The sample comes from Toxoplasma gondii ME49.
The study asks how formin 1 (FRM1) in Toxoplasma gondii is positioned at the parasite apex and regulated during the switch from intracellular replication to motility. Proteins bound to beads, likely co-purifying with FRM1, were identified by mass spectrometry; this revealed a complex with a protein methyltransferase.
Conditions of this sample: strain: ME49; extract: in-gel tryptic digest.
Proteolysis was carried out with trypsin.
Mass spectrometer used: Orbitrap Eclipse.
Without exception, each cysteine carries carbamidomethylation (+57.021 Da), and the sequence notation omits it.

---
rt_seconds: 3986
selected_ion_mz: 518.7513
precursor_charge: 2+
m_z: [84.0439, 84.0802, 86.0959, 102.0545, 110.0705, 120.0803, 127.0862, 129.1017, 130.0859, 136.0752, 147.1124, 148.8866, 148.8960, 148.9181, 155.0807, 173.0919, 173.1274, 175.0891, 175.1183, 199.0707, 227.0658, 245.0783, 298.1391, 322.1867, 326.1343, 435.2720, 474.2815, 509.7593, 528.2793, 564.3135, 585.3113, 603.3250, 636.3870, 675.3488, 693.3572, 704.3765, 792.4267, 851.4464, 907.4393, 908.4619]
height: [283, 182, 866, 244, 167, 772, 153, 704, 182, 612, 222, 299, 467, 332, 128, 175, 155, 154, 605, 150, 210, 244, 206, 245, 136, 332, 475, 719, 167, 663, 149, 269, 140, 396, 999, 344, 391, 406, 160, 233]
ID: EDVEELFR
Estimated confidence: very high
Calculated monoisotopic mass: 1035.4873 Da
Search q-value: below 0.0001
Source protein: AP2 domain transcription factor AP2XII-1 (AP2XII1, S8EQW3)
Organism: Toxoplasma gondii
Order not shown by the fragments: E1-D2
Fragment annotation: 84.0439 -> Imm-E-H2O, 86.0959 -> Imm-L/I, 102.0545 -> a1, 120.0803 -> Imm-F, 175.1183 -> y1, 227.0658 -> b2-H2O, 245.0783 -> b2, 322.1867 -> y2, 326.1343 -> b3-H2O, 435.2720 -> y3, 564.3135 -> y4, 675.3488 -> y5-H2O, 693.3572 -> y5, 792.4267 -> y6
Apparently also in the isolation window: QGFTEWIR, 2+, precursor 518.76. Ions: 474.2815 -> y3, 603.3250 -> y4, 704.3765 -> y5, 851.4464 -> y6, 908.4619 -> y7